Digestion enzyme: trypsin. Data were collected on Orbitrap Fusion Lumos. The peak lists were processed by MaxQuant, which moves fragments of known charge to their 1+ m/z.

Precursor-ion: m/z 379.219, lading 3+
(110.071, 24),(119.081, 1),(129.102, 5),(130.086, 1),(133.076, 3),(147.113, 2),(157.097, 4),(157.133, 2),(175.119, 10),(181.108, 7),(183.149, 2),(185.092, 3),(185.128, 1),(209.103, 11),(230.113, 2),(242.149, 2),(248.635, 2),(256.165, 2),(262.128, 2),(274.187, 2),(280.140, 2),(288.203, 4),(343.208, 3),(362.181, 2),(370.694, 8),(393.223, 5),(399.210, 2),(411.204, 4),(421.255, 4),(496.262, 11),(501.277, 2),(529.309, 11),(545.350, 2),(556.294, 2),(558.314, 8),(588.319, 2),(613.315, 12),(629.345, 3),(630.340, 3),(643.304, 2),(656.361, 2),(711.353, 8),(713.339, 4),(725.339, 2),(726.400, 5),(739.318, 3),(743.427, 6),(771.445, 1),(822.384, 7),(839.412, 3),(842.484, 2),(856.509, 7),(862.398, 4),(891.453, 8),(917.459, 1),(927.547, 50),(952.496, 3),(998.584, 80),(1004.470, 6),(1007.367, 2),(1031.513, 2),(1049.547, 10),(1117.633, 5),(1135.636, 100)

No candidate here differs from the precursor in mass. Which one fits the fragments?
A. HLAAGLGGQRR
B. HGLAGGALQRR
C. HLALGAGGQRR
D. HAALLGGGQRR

HAALLGGGQRR (D). Matched b and y ions stand at 4 for A, 2 for B, 2 for C and 9 for D.

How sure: 0.99
Peak annotations: H immonium at 110.071, int AL-CO at 157.133, y1 at 175.119, a2 at 181.108, int AL at 185.128, b2 at 209.103, int AAL at 256.165, b3-H2O at 262.128, b3 at 280.140, b4 at 393.223, int GGQR at 399.210, y5-NH3 at 556.294, y6-NH3 at 613.315, y6 at 630.340, y7-NH3 at 726.400, y7 at 743.427, y8 at 856.509, y9 at 927.547, y10 at 998.584, precursor at 1135.636